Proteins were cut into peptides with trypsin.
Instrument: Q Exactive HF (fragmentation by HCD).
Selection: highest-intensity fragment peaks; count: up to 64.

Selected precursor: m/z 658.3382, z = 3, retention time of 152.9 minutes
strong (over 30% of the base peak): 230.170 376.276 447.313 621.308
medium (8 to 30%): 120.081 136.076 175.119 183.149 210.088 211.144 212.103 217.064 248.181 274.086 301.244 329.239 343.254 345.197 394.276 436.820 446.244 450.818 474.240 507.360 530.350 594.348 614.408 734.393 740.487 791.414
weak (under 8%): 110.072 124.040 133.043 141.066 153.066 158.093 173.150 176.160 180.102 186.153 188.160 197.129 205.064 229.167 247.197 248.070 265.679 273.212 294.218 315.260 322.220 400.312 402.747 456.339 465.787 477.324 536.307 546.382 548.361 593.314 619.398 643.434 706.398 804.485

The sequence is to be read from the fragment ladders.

The precursor, m/z 658.3382 with charge state 3+, has neutral mass 1971.993 Da.

y ladder as read from the C-terminus, with water plus a proton (19.018) as the base:
y1 376.276: +357.258 = K(+229.16)
y2 447.313: +71.037 = A
y3 594.348: +147.035 = M(+15.99)
y5 804.485: +210.137 = a gap that could be L/I + P
MH+ exceeds the last y ion by 1168.52, corresponding to residues not identified by this step

With a proton (1.007) as the starting point, the b ladder from the N-terminus reads:
b1 345.197: +344.190 = D with the terminal +229.16
b2 474.240: +129.043 = E
b3 621.308: +147.068 = F
b4 734.393: +113.085 = L/I
b5 791.414: +57.021 = G

Between the cleavages of b 791.414 and y 804.485, by the precursor mass: 378.11 = residues not identified by this step

These steps get as far as (tmt)-DEFLG[378.11][210.137]M(ox)AK(tmt), leaving the gaps open. Read L as L or I.

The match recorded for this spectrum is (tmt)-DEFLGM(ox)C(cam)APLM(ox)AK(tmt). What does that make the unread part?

Gap 378.11 -> M(ox)C(cam)A (378.103)
Gap 210.137 -> PL (210.137)
Its calculated mass is 1971.987 Da, and the precursor gives 1971.993.

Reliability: high, 99%
Annotated peaks: y1 376.276 | y2 447.313 | y3 594.348 | y5 804.485 | y5 2+ 402.747 | b1 345.197 | b2 474.240 | b3 621.308 | b4 734.393 | b5 791.414 | y3-CH4SO 530.350 | y4-CH4SO 643.434 | y5-CH4SO 740.487 | a2 446.244 | a3 593.314 | a4 706.398 | imm. F 120.081 | imm. C(cam) 133.043 | tag ion 230.170